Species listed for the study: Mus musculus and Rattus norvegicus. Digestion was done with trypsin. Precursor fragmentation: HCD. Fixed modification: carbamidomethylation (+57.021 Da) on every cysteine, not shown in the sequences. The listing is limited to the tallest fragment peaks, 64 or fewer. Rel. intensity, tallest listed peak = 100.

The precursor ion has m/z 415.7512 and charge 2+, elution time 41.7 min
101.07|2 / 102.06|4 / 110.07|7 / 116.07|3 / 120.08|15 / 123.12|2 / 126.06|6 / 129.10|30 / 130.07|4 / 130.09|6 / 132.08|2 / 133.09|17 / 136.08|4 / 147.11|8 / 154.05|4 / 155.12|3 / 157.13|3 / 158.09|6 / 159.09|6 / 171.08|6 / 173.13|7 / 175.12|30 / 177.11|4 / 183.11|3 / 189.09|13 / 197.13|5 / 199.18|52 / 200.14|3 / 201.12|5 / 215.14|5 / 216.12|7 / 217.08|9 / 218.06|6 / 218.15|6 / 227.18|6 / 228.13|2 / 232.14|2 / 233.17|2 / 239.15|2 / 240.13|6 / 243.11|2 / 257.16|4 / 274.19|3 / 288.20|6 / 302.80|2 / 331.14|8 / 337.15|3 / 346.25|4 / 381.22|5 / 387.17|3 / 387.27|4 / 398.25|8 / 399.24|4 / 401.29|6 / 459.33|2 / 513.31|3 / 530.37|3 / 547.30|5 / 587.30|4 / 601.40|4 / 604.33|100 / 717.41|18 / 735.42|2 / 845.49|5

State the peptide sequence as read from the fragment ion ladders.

The precursor's neutral mass is 829.488 Da, given m/z 415.7512 and charge 2+.

y series, C-terminal end first, starting from the mass of water plus a proton (19.018):
y1 175.12: +156.10 = R
y2 274.19: +99.07 = V
y3 387.27: +113.08 = L/I
y4 547.30: +160.03 = C(+57.02)
y5 604.33: +57.03 = G
y6 717.41: +113.08 = L/I
From the last y ion to the whole peptide (MH+): 113.09 = L/I

Peptide matched to the spectrum: LIGCLVR, computed mass 829.484 Da. The masses do not tell L from I, so that choice is not read from the ladders.

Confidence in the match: very high, 99%
Ion assignments: 158.09 (y1-NH3) | 175.12 (y1) | 199.18 (a2) | 218.06 (int(GC)) | 227.18 (b2) | 257.16 (y2-NH3) | 274.19 (y2) | 331.14 (int(IGC)) | 387.27 (y3) | 547.30 (y4) | 587.30 (y5-NH3) | 604.33 (y5) | 717.41 (y6)